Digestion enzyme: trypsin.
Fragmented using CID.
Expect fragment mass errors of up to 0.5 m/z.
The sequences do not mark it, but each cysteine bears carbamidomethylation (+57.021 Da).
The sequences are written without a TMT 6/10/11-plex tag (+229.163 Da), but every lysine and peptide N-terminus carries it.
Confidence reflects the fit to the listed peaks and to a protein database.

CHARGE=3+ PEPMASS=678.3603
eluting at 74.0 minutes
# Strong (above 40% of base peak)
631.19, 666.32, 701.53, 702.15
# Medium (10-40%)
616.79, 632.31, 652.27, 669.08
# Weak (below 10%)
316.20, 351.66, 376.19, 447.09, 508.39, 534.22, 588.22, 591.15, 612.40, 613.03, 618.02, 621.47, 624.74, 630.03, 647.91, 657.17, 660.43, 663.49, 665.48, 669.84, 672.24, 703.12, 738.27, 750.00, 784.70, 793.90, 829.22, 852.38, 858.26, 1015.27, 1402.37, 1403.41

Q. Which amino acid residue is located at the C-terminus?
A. It is lysine (K).

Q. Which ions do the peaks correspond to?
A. 376.19 (y1) | 447.09 (y2) | 534.22 (y3) | 631.19 (y4) | 316.20 (y4²⁺) | 702.15 (y5) | 351.66 (y5²⁺) | 858.26 (y7) | 647.91 (y10²⁺) | 852.38 (b5) | 1015.27 (b6) | 508.39 (b6²⁺) | 588.22 (b7²⁺) | 616.79 (b8²⁺) | 666.32 (b9²⁺) | 1402.37 (b10) | 701.53 (b10²⁺) | 793.90 (b12²⁺) | 829.22 (b13²⁺) | 657.17 (b9-H2O²⁺) | 672.24 (precursor-H2O³⁺) | 632.31 (y4+i) | 703.12 (y5+i) | 1403.41 (b10+i)

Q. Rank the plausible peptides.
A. WHEGLYCGVAPSAK
Reliability: very strong